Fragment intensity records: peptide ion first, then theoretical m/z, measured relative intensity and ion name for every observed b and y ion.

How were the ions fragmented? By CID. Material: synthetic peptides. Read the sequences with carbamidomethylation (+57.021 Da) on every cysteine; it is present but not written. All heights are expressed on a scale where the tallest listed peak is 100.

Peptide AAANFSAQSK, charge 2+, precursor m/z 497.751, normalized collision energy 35
<pre>
• 143.081   4 b2
• 147.113   1 y1
• 214.119   14 b3
• 234.145   21 y2
• 328.162   20 b4
• 334.174   2 y6++
• 362.203   12 y3
• 391.196   5 y7++
• 426.714   65 y8++
• 433.241   25 y4
• 462.233   14 y9++
• 475.230   36 b5
• 520.273   100 y5
• 562.262   4 b6
• 633.299   3 b7
• 667.341   55 y6
• 761.358   11 b8
• 781.384   45 y7
• 848.390   4 b9
• 852.421   49 y8
• 923.458   1 y9
</pre>

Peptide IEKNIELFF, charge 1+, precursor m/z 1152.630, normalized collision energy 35
<pre>
• 371.229   1 b3
• 485.272   12 b4
• 598.356   30 b5
• 727.398   24 b6
• 840.483   45 b7
• 910.503   13 y7
• 987.551   100 b8
</pre>

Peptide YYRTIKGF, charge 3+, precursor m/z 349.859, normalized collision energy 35
<pre>
• 166.086   4 y1
• 223.108   3 y2
• 242.121   2 b3++
• 283.171   2 y5++
• 292.645   2 b4++
• 327.134   10 b2
• 361.221   29 y6++
• 441.745   9 b7++
• 442.753   100 y7++
• 464.287   3 y4
• 565.334   1 y5
</pre>